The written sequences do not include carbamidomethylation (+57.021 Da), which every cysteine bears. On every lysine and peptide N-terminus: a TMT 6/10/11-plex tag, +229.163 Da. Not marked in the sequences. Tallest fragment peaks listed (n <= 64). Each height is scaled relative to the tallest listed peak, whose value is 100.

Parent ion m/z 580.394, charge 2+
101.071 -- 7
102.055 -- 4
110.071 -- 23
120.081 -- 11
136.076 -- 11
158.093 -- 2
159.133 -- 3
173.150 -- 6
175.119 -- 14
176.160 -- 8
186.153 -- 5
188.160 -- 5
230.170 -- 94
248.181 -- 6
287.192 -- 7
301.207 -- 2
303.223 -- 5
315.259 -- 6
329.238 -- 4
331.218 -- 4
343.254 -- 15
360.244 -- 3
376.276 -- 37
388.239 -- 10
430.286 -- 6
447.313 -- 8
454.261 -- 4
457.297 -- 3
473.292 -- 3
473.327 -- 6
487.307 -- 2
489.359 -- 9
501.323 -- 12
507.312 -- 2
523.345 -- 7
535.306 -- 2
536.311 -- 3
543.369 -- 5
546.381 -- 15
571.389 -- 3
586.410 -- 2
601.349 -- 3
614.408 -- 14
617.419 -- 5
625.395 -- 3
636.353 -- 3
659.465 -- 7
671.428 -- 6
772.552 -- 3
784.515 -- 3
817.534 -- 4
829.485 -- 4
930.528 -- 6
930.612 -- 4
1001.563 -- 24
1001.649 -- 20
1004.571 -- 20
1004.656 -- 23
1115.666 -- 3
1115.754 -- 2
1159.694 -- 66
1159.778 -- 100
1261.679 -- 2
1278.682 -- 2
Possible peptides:
1. GTIIGIK (0.50)
2. GTLLGLK (0.50)
Mass alone cannot separate the I and L versions.
Observed mass: 1158.773 Da
Matched peaks for the leading candidate: intact tag at 230.170 | b1 at 287.192 | a2 at 360.244 | y1 at 376.276 | b2 at 388.239 | a3 at 473.327 | y2 at 489.359 | b3 at 501.323 | y3 at 546.381 | p-H2O++ at 571.389 | a4 at 586.410 | b4 at 614.408 | y4 at 659.465 | b5 at 671.428 | y5 at 772.552 | b6 at 784.515 | p at 1159.778

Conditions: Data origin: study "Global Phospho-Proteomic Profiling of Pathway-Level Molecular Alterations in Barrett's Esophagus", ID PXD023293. This sample is of Homo sapiens origin. The sample: material: esophageal biopsy; multiplexed: Barrett's esophagus, paired adjacent normal and non-Barrett's control biopsies. enzyme=trypsin. Recorded on Q Exactive HF-X. Processing: isotope clusters collapsed and converted to charge 1; other peaks left as measured.